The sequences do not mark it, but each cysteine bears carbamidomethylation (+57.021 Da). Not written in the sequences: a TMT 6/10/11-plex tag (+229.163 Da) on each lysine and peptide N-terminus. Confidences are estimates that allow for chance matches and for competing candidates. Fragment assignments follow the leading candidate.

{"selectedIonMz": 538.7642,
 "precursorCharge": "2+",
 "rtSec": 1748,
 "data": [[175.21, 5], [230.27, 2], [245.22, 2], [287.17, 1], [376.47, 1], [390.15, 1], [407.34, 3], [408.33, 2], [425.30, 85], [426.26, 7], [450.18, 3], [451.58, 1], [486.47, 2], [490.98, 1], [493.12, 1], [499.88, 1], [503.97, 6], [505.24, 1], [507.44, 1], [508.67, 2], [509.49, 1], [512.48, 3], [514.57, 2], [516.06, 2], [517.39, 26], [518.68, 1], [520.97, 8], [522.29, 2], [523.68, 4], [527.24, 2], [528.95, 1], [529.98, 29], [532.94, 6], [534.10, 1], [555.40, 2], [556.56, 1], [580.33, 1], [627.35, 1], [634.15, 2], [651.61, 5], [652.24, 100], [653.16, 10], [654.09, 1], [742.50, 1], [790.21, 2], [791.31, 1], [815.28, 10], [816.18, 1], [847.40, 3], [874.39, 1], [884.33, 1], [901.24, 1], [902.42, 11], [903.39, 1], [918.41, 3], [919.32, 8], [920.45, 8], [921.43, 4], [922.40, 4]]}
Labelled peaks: 652.24 is b4 | 425.30 is y3 | 529.98 is prec-18^2 | 902.42 is b6 | 815.28 is b5 | 653.16 is b4 13C | 426.26 is y3 13C | 175.21 is y1 | 450.18 is b2 | 245.22 is y2-17 | 903.39 is b6 13C | 816.18 is b5 13C
Best hit: GYSDYSR [0.95]
Modified residues: only the fixed ones
Calculated monoisotopic mass: 1075.5137 Da
Mass error: +0.1 ppm
Explained intensity: 66%
Bonds covered: 4 of 6
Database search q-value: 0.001
Observed mass: 1075.514 Da

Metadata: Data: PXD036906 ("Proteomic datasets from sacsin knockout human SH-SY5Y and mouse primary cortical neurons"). The sample was obtained from Mus musculus. The protein sample was treated with trypsin for digestion. Fragmentation mode: CID. The fragment scans are low resolution (about ±0.5 m/z).